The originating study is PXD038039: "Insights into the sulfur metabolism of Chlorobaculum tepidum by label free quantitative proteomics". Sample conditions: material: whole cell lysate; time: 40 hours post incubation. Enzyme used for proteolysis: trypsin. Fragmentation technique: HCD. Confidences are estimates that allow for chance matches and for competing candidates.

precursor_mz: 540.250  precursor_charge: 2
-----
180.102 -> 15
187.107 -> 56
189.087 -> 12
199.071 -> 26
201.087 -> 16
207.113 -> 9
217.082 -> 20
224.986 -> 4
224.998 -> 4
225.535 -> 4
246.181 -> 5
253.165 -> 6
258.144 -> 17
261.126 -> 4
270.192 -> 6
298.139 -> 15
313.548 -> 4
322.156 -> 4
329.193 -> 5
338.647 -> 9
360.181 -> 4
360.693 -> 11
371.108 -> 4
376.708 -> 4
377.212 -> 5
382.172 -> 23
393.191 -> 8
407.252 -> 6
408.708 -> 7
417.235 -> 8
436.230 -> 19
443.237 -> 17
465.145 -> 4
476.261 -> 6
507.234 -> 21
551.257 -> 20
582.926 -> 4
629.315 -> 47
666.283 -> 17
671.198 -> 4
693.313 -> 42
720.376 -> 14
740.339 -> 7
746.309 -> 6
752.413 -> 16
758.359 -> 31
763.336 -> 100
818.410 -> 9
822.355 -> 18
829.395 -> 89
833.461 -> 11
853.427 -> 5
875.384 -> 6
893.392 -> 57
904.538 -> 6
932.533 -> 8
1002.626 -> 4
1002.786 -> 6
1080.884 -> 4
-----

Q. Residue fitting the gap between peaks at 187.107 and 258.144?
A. Difference 71.037, in line with alanine (A) (residue mass 71.037).

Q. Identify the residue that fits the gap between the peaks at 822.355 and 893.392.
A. The match is alanine (A): gap 71.037, residue mass 71.037.

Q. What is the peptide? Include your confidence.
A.
  SVAEWNAM[Oxidation]R	99%

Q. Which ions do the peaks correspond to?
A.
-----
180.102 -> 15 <?>
187.107 -> 56 <b2>
189.087 -> 12 <?>
199.071 -> 26 <?>
201.087 -> 16 <?>
207.113 -> 9 <?>
217.082 -> 20 <?>
224.986 -> 4 <?>
224.998 -> 4 <?>
225.535 -> 4 <?>
246.181 -> 5 <?>
253.165 -> 6 <?>
258.144 -> 17 <b3>
261.126 -> 4 <?>
270.192 -> 6 <?>
298.139 -> 15 <?>
313.548 -> 4 <?>
322.156 -> 4 <y2>
329.193 -> 5 <y3-CH4SO>
338.647 -> 9 <y5-NH3^2>
360.181 -> 4 <?>
360.693 -> 11 <?>
371.108 -> 4 <?>
376.708 -> 4 <?>
377.212 -> 5 <?>
382.172 -> 23 <?>
393.191 -> 8 <y3>
407.252 -> 6 <?>
408.708 -> 7 <?>
417.235 -> 8 <?>
436.230 -> 19 <?>
443.237 -> 17 <y4-CH4SO>
465.145 -> 4 <?>
476.261 -> 6 <?>
507.234 -> 21 <y4>
551.257 -> 20 <?>
582.926 -> 4 <?>
629.315 -> 47 <y5-CH4SO>
666.283 -> 17 <?>
671.198 -> 4 <?>
693.313 -> 42 <y5>
720.376 -> 14 <?>
740.339 -> 7 <b7-H2O>
746.309 -> 6 <?>
752.413 -> 16 <?>
758.359 -> 31 <y6-CH4SO>
763.336 -> 100 <?>
818.410 -> 9 <?>
822.355 -> 18 <y6>
829.395 -> 89 <y7-CH4SO>
833.461 -> 11 <?>
853.427 -> 5 <?>
875.384 -> 6 <y7-H2O>
893.392 -> 57 <y7>
904.538 -> 6 <?>
932.533 -> 8 <?>
1002.626 -> 4 <?>
1002.786 -> 6 <?>
1080.884 -> 4 <?>
-----
Probable second peptide in the scan: DTVPDDNFR, charge 2, m/z 539.74; its peaks: b2 217.082, y3 436.230, y4 551.257, y5 666.283, y6 763.336